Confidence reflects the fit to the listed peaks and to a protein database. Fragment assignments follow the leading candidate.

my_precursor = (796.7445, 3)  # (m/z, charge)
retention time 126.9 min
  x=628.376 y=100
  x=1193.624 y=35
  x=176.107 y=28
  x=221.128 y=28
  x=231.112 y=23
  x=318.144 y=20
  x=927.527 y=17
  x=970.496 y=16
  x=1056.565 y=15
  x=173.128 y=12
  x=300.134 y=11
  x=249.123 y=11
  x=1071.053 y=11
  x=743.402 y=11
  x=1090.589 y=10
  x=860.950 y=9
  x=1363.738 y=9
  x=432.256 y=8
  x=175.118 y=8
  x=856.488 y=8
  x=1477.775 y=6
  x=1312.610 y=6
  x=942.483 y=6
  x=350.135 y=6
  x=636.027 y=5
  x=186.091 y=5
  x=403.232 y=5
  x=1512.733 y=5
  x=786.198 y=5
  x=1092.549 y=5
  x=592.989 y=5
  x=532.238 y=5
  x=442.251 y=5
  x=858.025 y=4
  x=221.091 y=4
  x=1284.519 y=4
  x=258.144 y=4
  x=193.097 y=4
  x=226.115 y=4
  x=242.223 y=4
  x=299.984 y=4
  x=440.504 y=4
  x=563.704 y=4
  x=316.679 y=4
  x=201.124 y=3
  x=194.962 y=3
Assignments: y1 +R = 175.118; y4 +SAV = 432.256; y6 +PV = 628.376; y7 +D = 743.402; y8 +L = 856.488; y9 +A = 927.527; y10 +E = 1056.565; y11 +H = 1193.624; y13 +GI = 1363.738; y14 +N = 1477.775; y18++ = 970.496; b2 +FT = 249.123; b2-H2O = 231.112; b3-H2O = 318.144; a2 = 221.128; int(SL-CO) = 173.128; int(GY-CO) = 193.097; int(SL) = 201.124; int(GY) = 221.091; int(SLG) = 258.144; int(GYE) = 350.135
Best match: FTSLGYELNGIHEALDPVSAVR [firm]
Modifications: none
Elemental formula: C107H166N28O34
Monoisotopic mass: 2387.2121 Da
Bond coverage: 12 of 21
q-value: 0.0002
From protein: dipeptidase E (si:dkey-69o16.5, A0A671V2G5)
Location: 58-79
Species: Sparus aurata
Measured neutral mass: 2387.212 Da
Stretches of unproven order: F1-T2, S3-L4, G5-L8, G10-I11, P17-V18, S19-V21

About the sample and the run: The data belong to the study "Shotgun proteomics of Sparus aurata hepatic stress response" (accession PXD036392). This sample is of Sparus aurata origin. Proteins were proteolysed with trypsin. Tandem mass spectra were obtained on Q Exactive.